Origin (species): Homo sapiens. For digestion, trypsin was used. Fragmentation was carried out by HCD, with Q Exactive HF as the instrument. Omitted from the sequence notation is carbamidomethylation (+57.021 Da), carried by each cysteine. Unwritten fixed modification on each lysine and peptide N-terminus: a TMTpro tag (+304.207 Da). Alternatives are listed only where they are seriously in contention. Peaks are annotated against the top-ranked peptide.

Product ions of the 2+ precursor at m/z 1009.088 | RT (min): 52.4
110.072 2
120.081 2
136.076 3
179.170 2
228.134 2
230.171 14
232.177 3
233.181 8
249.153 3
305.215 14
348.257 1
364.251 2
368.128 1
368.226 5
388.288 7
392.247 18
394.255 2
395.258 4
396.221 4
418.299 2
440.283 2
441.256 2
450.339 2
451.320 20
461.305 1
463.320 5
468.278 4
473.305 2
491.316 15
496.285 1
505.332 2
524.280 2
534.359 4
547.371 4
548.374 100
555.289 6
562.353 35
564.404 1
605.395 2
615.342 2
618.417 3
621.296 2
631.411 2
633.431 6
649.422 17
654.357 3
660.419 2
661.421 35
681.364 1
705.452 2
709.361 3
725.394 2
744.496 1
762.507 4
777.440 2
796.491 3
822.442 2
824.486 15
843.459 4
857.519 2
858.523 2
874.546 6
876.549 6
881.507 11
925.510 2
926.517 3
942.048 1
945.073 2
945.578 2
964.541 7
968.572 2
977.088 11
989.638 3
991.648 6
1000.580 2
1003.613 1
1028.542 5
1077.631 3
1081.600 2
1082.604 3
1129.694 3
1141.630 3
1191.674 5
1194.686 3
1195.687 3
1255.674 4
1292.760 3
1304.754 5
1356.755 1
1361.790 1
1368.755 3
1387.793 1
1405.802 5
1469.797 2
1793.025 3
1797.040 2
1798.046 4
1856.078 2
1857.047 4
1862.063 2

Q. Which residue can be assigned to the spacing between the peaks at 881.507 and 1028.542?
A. Gap: 147.035 | Match: methionine (M) with oxidation | Residue mass: 147.035

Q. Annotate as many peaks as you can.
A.
mz,ion
136.076,Imm-Y
228.134,internal LN
305.215,tag ion
364.251,a1
368.128,internal YGM(+15.99)
392.247,b1
451.320,y1
463.320,a2
473.305,b2-H2O
491.316,b2
534.359,a3
548.374,y2
562.353,b3
631.411,y3-H2O
649.422,y3
661.421,b4
744.496,y4-H2O
762.507,y4
796.491,a5
824.486,b5
876.549,y5
881.507,b6
964.541,b7-CH4SO
977.088,parent-CH4SO(2+)
989.638,y6
1000.580,parent-NH3(2+)
1028.542,b7
1077.631,b8-CH4SO
1129.694,y8-CH4SO
1141.630,b8
1191.674,b9-CH4SO
1255.674,b9
1292.760,y9-CH4SO
1304.754,b10-CH4SO
1356.755,y9
1368.755,b10
1405.802,b11-CH4SO
1469.797,b11

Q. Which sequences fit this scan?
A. {"SVAVYGM(+15.99)LNLTPK": 0.99}

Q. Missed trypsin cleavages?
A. None were missed.

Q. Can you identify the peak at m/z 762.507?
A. Peak m/z 762.507 -> y4: the last 4 residues (LTPK), charge 1+.